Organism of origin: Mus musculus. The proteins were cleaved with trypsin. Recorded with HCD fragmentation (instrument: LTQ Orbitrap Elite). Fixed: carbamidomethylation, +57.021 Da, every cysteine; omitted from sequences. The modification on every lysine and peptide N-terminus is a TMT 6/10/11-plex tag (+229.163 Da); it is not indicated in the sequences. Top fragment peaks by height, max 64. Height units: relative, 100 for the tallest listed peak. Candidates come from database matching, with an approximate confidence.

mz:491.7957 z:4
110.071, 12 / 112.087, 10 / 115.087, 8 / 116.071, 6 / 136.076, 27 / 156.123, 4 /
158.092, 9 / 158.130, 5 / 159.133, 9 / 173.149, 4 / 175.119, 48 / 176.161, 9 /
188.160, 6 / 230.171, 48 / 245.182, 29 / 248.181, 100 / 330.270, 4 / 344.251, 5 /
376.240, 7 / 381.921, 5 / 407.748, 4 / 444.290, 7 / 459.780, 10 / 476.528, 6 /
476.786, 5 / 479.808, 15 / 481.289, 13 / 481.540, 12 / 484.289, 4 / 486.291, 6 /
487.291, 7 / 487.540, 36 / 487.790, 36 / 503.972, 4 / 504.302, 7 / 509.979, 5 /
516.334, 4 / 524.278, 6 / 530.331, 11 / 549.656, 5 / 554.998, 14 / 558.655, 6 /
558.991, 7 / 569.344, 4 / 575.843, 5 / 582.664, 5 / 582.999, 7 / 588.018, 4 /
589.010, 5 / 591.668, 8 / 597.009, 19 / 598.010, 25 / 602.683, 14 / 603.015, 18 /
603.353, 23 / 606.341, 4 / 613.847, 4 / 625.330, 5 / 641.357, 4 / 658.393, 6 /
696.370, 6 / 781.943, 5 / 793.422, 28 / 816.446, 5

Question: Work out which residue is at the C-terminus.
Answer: Arginine, R.

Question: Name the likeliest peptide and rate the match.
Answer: RSGQRKPATSYVR
Confidence in the match: 0.99

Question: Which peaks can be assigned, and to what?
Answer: imm(R-NH3) 112.087, imm(Y) 136.076, y(1)-NH3 158.092, y(1) 175.119, intact tag 230.171, b(5)++ 407.748, precursor-H2O++++ 487.291, precursor-NH3++++ 487.540, precursor-NH3++++ 13C 487.790, b(10)+++ 509.979, y(4) 524.278, b(3) 530.331, y(8)++ 575.843, y(5) 625.330, b(4)-NH3 641.357, b(4) 658.393, y(6) 696.370, y(7) 793.422

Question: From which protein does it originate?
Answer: Large ribosomal subunit protein eL28 (Rpl28, P41105), residues 67 to 79.

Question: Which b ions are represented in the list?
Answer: b3, b4, b5 and b10.

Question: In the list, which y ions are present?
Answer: y1, y4, y5, y6, y7 and y8.

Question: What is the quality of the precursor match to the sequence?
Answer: The mass error is +2.8 ppm, as the calculated m/z is 491.7943.